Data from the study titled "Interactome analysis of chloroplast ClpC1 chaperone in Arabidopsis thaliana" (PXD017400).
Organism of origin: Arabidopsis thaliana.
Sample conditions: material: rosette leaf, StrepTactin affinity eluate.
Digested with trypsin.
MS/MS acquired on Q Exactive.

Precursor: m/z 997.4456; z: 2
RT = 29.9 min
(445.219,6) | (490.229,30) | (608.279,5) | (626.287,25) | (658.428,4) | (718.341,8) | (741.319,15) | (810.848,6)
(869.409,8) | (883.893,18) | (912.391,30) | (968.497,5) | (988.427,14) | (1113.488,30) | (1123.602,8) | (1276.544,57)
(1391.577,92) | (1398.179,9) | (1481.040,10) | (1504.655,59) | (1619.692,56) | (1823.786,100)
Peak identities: -
Match: not identified